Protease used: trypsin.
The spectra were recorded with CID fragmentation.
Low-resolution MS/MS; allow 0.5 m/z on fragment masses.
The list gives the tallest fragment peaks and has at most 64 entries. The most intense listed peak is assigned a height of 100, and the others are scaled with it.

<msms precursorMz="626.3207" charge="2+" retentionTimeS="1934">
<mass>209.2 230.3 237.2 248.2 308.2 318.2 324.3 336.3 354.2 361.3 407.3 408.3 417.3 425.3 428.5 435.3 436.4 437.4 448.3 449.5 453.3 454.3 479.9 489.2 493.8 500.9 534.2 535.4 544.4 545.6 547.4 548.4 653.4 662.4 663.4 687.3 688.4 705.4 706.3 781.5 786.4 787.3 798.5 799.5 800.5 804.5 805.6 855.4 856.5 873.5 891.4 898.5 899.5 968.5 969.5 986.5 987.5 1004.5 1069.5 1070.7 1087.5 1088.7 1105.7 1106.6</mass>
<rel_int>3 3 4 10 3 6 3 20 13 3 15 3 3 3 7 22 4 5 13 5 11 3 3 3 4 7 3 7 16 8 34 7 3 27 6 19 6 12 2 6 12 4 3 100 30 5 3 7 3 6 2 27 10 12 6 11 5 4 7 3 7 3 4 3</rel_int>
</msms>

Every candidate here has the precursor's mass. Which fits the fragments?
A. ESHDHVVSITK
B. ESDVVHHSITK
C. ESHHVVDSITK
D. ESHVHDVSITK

D - ESHVHDVSITK.

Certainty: 99%
Interpreted peaks: 248.2 is y2, 361.3 is y3, 448.3 is y4, 547.4 is y5, 662.4 is y6, 799.5 is y7, 898.5 is y8, 354.2 is b3, 453.3 is b4, 705.4 is b6, 804.5 is b7, 891.4 is b8, 1004.5 is b9, 230.3 is y2-H2O, 781.5 is y7-H2O, 336.3 is b3-H2O, 435.3 is b4-H2O, 687.3 is b6-H2O, 786.4 is b7-H2O, 873.5 is b8-H2O, 986.5 is b9-H2O, 1087.5 is b10-H2O, 425.3 is a4, 436.4 is b4-H2O+i, 454.3 is b4+i, 548.4 is y5+i, 663.4 is y6+i, 688.4 is b6-H2O+i, 706.3 is b6+i, 787.3 is b7-H2O+i, 800.5 is y7+i, 805.6 is b7+i, 899.5 is y8+i, 987.5 is b9-H2O+i, 1088.7 is b10-H2O+i